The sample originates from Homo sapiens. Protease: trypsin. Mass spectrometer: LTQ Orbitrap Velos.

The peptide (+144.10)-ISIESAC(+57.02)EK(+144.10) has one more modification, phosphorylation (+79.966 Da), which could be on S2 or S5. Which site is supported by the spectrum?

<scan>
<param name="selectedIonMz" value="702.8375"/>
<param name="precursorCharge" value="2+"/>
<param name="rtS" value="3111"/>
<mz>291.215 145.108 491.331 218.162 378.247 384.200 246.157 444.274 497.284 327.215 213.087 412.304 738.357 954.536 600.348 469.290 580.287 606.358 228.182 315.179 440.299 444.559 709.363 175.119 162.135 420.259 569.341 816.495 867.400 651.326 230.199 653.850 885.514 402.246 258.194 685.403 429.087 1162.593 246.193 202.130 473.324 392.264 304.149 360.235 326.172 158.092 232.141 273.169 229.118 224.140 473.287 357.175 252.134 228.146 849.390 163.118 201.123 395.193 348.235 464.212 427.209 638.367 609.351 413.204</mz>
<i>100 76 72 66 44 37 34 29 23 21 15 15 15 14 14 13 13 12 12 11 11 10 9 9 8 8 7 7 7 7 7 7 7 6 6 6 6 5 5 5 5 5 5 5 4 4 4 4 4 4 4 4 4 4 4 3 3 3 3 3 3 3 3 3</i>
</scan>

For y5 at 738.357 and y6 at 867.400, S2 gives a match and placement on S5 gives none. S2 bears the modification, and the peptide is (+144.10)-IS(+79.97)IESAC(+57.02)EK(+144.10).

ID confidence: very high, 99%
Peak labels: 291.215: y1, 420.259: y2, 580.287: y3, 651.326: y4, 738.357: y5, 867.400: y6, 258.194: b1, 402.246: y2-H2O, 849.390: y6-H2O, 327.215: b2-H3PO4, 440.299: b3-H3PO4, 569.341: b4-H3PO4, 230.199: a1, 653.850: parent-H3PO4²⁺, 145.108: whole tag